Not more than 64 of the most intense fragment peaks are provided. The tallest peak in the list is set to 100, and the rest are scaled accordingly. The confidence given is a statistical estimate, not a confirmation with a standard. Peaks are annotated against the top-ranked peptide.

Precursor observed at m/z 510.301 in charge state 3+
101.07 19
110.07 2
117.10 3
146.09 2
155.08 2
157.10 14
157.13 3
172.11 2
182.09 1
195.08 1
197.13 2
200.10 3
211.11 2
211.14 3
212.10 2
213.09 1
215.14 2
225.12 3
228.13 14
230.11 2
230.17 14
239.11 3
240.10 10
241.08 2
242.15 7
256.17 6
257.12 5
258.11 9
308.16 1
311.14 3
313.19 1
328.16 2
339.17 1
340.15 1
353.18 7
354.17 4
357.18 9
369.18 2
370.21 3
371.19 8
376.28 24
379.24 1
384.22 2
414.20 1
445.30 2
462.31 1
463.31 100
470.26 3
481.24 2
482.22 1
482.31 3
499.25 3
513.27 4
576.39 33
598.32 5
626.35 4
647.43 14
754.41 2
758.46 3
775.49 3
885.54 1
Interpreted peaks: 376.28 y1 +K[+229.1629]; 463.31 y2 +S; 576.39 y3 +I; 647.43 y4 +A; 775.49 y5 +Q; 157.10 b2 +GV; 256.17 b3 +V; 384.22 b4 +Q; 513.27 b5 +E; 626.35 b6 +L; 754.41 b7 +Q; 445.30 y2-H2O; 758.46 y5-NH3; 379.24 y5-H2O++; 885.54 y6-H2O; 172.11 int. QA-CO; 200.10 int. QA; 228.13 int. VQ; 230.11 int. QE-CO; 240.10 int. QE-H2O; 242.15 int. LQ; 257.12 int. QQ; 258.11 int. QE; 313.19 int. QAI; 328.16 int. QQA; 339.17 int. VQE-H2O; 353.18 int. QEL-H2O; 357.18 int. VQE; 370.21 int. LQQ; 371.19 int. QEL; 470.26 int. VQEL; 499.25 int. QELQ; 101.07 Q immonium; 230.17 tag ion
Peptide: GVVQELQQAISK[+229.1629] (firm)
Modifications: a TMT 6/10/11-plex tag on K12
Share of listed intensity explained: 85%
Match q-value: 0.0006
Source protein: Elongation factor 1-delta (EEF1D, P29692)
Species: Homo sapiens
Residues the ladder does not order: G1-V2

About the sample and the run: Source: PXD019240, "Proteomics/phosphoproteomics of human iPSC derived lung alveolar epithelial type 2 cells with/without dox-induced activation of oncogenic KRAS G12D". Source organism: Homo sapiens. Sample conditions: strain: iPSC line with NKX2-1 GFP and SFTPC tdTomato reporters; material: iPSC-derived alveolar epithelial type 2 cells; genotype: doxycycline-inducible KRAS G12D in AAVS1; extract: whole proteome; tmt mix: doxycycline vs vehicle. The proteins underwent trypsin digestion. Instrument used: Q Exactive HF-X. The software merged each recognised isotope cluster into one peak at charge 1.